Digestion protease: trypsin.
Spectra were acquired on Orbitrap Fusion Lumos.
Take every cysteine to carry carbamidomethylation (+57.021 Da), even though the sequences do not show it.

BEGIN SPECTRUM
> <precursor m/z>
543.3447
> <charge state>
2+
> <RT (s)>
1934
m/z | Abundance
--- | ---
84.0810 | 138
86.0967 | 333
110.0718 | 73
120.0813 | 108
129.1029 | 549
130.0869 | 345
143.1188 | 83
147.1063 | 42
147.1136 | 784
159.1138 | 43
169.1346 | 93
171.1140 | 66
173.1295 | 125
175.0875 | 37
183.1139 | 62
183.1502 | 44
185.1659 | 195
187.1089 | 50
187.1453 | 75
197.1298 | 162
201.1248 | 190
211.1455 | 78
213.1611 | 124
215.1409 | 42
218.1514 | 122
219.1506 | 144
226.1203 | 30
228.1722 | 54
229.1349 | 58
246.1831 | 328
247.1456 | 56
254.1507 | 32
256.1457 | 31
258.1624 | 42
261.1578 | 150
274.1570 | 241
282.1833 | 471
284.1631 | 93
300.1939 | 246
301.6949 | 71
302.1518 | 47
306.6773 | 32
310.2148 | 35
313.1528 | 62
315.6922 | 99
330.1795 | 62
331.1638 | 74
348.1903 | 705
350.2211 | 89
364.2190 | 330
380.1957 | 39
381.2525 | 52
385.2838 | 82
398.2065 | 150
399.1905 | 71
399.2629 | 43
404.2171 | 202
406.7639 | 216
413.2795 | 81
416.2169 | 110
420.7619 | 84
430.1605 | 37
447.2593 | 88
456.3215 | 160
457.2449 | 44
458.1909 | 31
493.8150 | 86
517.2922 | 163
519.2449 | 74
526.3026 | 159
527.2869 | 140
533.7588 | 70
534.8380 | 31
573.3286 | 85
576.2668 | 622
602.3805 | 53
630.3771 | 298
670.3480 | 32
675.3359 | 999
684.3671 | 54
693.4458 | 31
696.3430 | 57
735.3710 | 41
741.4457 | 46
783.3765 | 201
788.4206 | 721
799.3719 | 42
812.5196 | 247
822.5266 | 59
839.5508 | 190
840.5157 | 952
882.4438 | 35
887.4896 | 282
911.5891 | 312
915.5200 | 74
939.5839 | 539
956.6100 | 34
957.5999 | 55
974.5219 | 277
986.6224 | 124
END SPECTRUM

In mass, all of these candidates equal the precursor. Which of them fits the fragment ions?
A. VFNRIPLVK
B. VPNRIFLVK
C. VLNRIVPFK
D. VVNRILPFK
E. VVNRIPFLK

Candidate A: VFNRIPLVK.

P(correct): 99%
Matched peaks: 84.0810 is imm K-NH3, 86.0967 is imm L/I, 120.0813 is imm F, 129.1029 is y1-H2O, 130.0869 is y1-NH3, 147.1136 is y1, 219.1506 is a2, 228.1722 is y2-H2O, 229.1349 is b2-H2O, 246.1831 is y2, 247.1456 is b2, 310.2148 is internal PLV, 315.6922 is b5++, 364.2190 is b6++, 420.7619 is b7++, 456.3215 is y4, 493.8150 is y8++, 517.2922 is b4, 534.8380 is precursor-NH3++, 602.3805 is a5, 630.3771 is b5, 812.5196 is a7, 822.5266 is y7-NH3, 839.5508 is y7, 840.5157 is b7, 911.5891 is a8, 939.5839 is b8, 986.6224 is y8
Likely interfering peptide: LSVIVGDGEAK/2 at m/z 544.30, with 201.1248 is b2, 218.1514 is y2, 300.1939 is b3, 404.2171 is y4, 413.2795 is b4, 519.2449 is y5, 576.2668 is y6, 675.3359 is y7, 788.4206 is y8, 887.4896 is y9, 974.5219 is y10